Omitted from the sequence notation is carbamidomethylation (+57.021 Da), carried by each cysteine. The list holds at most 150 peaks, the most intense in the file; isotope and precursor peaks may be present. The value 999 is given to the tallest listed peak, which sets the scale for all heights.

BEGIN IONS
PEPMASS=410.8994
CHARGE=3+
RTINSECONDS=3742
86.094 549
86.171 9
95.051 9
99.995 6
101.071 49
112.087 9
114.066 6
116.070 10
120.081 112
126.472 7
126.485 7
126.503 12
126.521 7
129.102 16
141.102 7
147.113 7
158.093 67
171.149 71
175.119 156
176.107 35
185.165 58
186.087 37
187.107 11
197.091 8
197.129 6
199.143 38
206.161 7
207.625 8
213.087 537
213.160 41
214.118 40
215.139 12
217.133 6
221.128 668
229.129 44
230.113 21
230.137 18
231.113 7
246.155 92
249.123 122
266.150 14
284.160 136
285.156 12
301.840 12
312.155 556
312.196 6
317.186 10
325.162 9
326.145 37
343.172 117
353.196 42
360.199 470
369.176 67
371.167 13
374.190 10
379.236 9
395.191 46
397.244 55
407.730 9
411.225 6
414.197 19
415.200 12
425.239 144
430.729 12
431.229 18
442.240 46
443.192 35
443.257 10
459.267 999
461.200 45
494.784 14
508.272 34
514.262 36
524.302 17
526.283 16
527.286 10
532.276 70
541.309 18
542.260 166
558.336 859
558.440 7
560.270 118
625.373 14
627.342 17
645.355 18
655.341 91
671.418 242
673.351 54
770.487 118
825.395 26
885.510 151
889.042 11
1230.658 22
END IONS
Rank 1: TFPDVLVVNAR
Reliability: firm, 99%
Calculated mass: 1229.6768 Da
Precursor mass error: -0.4 ppm
Explained intensity: 87%
Observed mass: 1229.676 Da
Order not shown by the fragments: T1-F2
What each peak is: 459.267 -> y4 | 558.336 -> y5 | 221.128 -> a2 | 312.155 -> internal-PDV | 86.094 -> L/I immonium | 213.087 -> internal-PD | 360.199 -> y3 | 671.418 -> y6 | 542.260 -> b5-H2O | 175.119 -> y1 | 885.510 -> y8 | 425.239 -> internal-PDVL | 249.123 -> b2 | 560.270 -> b5 | 770.487 -> y7 | 343.172 -> y3-NH3 | 120.081 -> F immonium | 246.155 -> y2 | 655.341 -> b6-H2O | 171.149 -> internal-VV-CO | 532.276 -> a5 | 158.093 -> y1-NH3 | 185.165 -> internal-VL-CO | 673.351 -> b6 | 442.240 -> y4-NH3 | 461.200 -> b4 | 229.129 -> y2-NH3 | 213.160 -> internal-VL | 214.118 -> internal-VN | 199.143 -> internal-VV | 186.087 -> internal-NA | 443.192 -> b4-H2O | 230.137 -> y4^2 | 541.309 -> y5-NH3 | 645.355 -> a6 | 285.156 -> internal-VNA | 443.257 -> y8^2 | 112.087 -> R-NH3 immonium | 231.113 -> b2-H2O

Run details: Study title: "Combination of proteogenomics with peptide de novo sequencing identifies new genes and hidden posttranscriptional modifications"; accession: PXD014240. organism=Sordaria macrospora. Conditions of this sample: strain: R19027 (wild type); genotype: wild type; genome: PRJNA391581; material: mycelium; time: 7 days; medium: BMM liquid medium; method: trypsin digestion, pH 8. The protease here was trypsin.